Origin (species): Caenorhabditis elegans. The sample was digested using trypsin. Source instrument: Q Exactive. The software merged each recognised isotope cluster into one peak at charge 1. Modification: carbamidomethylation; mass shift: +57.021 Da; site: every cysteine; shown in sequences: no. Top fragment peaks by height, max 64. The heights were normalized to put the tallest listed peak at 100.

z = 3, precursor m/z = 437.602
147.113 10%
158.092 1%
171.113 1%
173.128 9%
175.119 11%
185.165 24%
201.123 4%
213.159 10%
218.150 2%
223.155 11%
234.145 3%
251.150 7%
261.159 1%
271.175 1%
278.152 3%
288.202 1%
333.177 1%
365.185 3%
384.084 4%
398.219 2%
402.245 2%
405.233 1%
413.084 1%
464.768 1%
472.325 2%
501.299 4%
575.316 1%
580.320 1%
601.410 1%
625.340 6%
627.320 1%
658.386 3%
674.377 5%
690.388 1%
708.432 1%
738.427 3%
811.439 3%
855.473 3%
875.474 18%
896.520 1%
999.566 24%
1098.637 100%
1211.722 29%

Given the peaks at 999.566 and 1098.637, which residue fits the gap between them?
Subtraction gives 99.071, which matches the residue mass of valine (V) (99.068).

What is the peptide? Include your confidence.
VLVANRGEIAIR (confidence 99%)

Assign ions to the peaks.
175.119 [y1]; 288.202 [y2]; 472.325 [y4]; 658.386 [y6]; 464.768 [y8++]; 999.566 [y9]; 1098.637 [y10]; 1211.722 [y11]; 213.159 [b2]; 158.092 [y1-NH3]; 271.175 [y2-NH3]; 185.165 [a2]; 171.113 [internal VA]

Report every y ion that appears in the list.
y1, y2, y4, y6, y8, y9, y10 and y11.

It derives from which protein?
Methylcrotonoyl-CoA carboxylase subunit alpha, mitochondrial (mccc-1, O45430), residues 22 to 33.